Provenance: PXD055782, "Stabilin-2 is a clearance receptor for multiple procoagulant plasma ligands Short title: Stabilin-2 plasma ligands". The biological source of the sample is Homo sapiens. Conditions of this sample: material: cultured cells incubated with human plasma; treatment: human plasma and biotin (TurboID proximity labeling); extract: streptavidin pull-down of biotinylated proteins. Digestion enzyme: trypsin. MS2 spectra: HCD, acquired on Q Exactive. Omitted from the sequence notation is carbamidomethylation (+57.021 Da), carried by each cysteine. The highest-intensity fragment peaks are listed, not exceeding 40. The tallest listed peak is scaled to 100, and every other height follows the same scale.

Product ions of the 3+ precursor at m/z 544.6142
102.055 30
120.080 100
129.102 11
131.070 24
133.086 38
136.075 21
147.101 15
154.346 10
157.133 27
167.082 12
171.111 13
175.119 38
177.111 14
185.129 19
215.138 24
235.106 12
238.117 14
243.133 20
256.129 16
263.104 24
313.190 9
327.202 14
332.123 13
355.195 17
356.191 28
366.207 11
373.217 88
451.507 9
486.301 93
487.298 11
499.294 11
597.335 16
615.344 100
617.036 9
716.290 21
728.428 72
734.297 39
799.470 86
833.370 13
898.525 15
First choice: FDSEPSAVALELPTR
Certainty: near certain, 99%
Calculated mass: 1630.8203 Da; Mass error: +0.3 ppm; Explained intensity: 81%; Cleavages seen: 8 of 14; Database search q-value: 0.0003; Protein match: Protein SON (SON, P18583); Precursor neutral mass: 1630.821 Da
Peak labels: 175.119 [y_1+ +R], 373.217 [y_3+ +PT], 486.301 [y_4+ +L], 615.344 [y_5+ +E], 728.428 [y_6+ +L], 799.470 [y_7+ +A], 898.525 [y_8+ +V], 263.104 [b_2+ +FD], 734.297 [b_7+], 833.370 [b_8+ +V], 356.191 [y_3-NH3+], 597.335 [y_5-H2O+], 332.123 [b_3-H2O+], 716.290 [b_7-H2O+], 235.106 [a_2+], 157.133 [internal-AL-CO], 171.111 [internal-AV], 185.129 [internal-AL], 215.138 [internal-LE-CO], 238.117 [internal-PSA-H2O], 243.133 [internal-LE], 256.129 [internal-PSA], 355.195 [internal-PSAV], 102.055 [E immonium], 120.080 [F immonium]